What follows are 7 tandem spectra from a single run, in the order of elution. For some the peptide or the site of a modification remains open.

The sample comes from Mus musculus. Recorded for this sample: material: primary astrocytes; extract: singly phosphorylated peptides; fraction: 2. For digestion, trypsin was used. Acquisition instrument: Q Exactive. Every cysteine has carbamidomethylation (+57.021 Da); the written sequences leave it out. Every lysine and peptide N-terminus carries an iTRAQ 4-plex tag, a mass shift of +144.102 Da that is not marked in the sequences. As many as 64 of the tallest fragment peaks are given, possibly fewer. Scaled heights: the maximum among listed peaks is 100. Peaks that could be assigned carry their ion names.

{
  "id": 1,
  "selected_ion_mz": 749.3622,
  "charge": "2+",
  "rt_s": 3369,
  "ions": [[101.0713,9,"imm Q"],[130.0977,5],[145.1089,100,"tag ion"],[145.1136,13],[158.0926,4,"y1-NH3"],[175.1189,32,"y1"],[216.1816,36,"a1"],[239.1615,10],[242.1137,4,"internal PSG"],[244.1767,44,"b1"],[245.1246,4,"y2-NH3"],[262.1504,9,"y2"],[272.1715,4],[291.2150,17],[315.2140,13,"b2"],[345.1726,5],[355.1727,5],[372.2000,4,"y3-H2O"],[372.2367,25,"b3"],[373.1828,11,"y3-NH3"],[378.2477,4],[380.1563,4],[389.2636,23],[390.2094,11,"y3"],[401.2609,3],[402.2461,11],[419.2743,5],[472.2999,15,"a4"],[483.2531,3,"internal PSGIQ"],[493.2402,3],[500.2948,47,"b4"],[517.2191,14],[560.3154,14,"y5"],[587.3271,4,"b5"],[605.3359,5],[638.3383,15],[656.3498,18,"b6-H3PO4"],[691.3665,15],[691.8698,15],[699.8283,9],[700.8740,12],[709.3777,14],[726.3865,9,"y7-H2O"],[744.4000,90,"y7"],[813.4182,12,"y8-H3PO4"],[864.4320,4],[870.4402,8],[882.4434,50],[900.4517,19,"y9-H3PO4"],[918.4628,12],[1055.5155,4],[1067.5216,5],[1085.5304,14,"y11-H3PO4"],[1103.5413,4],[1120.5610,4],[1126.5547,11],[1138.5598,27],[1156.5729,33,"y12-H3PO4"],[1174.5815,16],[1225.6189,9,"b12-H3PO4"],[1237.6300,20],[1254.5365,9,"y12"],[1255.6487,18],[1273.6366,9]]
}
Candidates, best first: {"VAGQSS[+79.9663]PSGIQSR": "99%"}
Cleavages seen: 10 of 12
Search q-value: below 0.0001
From protein: FYN-binding protein 1 (Fyb1, O35601)

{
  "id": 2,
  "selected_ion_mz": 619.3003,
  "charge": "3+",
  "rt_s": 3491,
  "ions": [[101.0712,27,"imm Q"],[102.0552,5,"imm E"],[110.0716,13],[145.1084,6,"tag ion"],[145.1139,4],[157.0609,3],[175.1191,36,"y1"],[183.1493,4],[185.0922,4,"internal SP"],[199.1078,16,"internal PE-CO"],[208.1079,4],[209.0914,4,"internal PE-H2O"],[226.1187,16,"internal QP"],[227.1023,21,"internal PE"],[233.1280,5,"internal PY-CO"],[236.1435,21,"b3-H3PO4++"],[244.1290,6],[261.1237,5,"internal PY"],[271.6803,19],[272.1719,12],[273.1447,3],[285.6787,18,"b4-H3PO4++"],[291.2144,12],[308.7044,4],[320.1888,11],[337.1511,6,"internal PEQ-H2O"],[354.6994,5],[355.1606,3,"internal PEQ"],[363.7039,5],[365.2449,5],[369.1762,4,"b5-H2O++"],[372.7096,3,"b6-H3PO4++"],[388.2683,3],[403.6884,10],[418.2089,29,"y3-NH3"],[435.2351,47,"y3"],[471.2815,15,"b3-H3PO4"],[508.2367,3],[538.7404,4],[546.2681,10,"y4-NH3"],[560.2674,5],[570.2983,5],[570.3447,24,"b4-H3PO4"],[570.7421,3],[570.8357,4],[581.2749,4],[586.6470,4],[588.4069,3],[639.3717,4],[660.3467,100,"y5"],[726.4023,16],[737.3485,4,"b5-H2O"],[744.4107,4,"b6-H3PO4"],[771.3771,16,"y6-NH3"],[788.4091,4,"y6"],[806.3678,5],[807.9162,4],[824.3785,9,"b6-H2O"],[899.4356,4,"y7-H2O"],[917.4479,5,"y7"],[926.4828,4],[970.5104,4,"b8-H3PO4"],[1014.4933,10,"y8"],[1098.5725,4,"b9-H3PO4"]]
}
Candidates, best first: {"RTS[+79.9663]VSSPEQPQPYR": "80%", "RT[+79.9663]SVSSPEQPQPYR": "15%"}

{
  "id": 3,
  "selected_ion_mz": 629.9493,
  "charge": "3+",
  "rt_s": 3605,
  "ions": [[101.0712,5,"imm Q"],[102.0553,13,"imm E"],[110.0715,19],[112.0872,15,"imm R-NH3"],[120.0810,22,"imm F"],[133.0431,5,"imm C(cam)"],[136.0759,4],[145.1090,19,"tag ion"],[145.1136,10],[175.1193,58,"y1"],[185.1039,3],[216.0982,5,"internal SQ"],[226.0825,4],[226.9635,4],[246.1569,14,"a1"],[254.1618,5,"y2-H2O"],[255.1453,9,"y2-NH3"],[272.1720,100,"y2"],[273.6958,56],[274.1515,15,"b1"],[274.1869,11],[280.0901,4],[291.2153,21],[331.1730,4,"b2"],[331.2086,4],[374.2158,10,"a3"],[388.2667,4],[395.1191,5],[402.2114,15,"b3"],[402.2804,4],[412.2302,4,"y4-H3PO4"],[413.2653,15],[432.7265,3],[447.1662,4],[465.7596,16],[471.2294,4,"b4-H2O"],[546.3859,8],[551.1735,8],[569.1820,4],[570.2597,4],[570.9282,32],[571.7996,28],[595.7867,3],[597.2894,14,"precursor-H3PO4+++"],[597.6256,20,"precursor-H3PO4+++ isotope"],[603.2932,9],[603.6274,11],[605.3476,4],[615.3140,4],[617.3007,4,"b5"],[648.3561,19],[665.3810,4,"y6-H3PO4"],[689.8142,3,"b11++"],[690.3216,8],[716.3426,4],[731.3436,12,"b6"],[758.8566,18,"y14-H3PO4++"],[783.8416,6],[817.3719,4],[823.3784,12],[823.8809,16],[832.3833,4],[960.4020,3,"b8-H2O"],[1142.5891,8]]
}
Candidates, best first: {"EGASQNCSFPRAS[+79.9663]PR": "99%"}
Cleavages seen: 8 of 14
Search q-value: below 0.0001
From protein: Coilin (Coil, Q5SU73)

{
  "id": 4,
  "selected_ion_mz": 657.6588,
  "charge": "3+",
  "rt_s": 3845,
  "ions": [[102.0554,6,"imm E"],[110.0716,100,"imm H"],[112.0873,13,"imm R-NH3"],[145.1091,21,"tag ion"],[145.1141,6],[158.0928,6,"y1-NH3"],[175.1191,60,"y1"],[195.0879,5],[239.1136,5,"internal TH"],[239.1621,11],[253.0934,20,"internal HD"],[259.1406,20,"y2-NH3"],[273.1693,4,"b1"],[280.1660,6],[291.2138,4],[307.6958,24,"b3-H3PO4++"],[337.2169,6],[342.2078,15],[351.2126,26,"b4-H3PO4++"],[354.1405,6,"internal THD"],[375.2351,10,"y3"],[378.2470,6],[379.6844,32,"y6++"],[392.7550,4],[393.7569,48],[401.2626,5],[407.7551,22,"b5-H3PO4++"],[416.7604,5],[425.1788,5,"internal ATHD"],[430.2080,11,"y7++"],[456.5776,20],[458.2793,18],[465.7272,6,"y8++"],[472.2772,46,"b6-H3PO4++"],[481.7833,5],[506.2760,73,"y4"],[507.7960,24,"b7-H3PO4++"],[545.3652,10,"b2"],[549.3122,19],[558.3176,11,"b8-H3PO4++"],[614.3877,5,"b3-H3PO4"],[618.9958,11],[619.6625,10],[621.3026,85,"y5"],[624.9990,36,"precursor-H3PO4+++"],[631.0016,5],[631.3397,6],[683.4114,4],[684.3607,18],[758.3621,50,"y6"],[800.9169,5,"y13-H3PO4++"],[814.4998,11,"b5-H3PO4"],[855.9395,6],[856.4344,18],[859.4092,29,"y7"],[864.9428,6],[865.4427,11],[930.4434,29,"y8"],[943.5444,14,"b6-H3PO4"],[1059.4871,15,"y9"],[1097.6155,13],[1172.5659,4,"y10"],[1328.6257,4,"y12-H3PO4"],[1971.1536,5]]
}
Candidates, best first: {"QKS[+79.9663]SLEATHDMVTR": "90%", "QKSS[+79.9663]LEATHDMVTR": "10%"}
Cleavages seen: 11 of 13
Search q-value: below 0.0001
From protein: Microtubule-actin cross-linking factor 1, isoforms 1/2/3/4 (Macf1, Q9QXZ0)

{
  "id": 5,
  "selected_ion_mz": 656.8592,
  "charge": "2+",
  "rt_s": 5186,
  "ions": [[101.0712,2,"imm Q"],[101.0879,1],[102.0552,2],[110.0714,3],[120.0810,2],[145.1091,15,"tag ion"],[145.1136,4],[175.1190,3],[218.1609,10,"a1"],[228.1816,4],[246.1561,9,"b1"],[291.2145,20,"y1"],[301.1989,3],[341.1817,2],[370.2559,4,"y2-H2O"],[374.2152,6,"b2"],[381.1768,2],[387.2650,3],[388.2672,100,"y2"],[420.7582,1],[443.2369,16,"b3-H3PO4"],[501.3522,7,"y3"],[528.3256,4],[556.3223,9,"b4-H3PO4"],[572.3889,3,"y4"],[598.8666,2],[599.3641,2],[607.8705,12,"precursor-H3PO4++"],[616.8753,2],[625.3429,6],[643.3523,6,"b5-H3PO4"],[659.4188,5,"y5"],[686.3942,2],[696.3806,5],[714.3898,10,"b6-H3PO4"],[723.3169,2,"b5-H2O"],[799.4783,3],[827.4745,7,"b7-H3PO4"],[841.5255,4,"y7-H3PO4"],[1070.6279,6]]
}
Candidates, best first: {"TQS[+79.9663]LSALPK": "99%"}
Cleavages seen: 7 of 8
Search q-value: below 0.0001
From protein: Protein capicua homolog (Cic, Q924A2)

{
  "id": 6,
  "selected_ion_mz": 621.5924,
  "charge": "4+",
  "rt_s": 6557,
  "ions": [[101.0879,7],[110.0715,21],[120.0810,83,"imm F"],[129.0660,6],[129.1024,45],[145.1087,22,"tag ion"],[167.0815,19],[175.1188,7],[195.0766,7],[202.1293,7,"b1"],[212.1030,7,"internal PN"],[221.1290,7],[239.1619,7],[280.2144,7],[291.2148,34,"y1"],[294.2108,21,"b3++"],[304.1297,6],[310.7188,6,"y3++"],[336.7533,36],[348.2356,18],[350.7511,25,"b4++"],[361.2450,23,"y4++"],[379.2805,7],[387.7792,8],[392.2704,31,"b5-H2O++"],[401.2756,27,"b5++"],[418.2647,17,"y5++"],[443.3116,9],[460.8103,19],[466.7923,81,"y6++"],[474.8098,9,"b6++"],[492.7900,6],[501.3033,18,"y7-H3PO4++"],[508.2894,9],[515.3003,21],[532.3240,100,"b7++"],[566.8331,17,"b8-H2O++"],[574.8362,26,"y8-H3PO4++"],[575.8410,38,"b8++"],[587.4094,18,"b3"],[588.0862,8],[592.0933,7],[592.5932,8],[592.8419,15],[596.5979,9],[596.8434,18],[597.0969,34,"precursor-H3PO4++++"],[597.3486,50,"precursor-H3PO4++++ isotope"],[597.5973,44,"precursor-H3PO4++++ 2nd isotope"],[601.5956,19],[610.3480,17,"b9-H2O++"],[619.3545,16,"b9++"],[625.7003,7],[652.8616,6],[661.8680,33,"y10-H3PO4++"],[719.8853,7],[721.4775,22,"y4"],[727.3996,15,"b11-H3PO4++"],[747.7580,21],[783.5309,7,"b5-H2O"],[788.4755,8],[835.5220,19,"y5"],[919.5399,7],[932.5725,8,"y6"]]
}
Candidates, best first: {"GLKLTFDSSFS[+79.9663]PNTGKK": "98%"}
Cleavages seen: 13 of 16
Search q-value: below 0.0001
From protein: Non-selective voltage-gated ion channel VDAC1 (Vdac1, Q60932)

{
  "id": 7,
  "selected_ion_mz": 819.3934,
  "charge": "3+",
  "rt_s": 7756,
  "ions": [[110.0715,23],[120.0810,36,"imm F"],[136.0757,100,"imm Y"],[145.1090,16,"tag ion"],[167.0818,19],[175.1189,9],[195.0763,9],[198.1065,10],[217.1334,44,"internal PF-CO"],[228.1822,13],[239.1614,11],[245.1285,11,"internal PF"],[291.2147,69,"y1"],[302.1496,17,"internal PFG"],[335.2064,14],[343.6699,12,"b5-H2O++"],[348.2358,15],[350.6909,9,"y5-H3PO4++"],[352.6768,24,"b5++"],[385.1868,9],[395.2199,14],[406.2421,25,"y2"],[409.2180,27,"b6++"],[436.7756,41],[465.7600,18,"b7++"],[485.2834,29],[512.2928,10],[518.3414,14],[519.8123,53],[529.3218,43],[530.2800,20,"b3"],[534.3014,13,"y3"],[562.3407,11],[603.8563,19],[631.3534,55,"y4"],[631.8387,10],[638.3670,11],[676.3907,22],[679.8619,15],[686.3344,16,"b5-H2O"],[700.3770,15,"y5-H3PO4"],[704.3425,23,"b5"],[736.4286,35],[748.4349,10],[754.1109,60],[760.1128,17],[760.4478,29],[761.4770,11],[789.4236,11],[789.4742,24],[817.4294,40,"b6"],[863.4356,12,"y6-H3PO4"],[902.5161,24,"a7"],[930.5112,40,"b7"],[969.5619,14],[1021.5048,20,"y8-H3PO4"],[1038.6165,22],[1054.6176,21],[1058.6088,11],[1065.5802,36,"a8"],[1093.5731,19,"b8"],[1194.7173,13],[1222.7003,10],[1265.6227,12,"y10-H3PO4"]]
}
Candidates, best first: {"RNDSSILYPFGTYS[+79.9663]PQDK": "99%"}
Cleavages seen: 9 of 17
From protein: Partitioning defective 3 homolog B (Pard3b, Q9CSB4)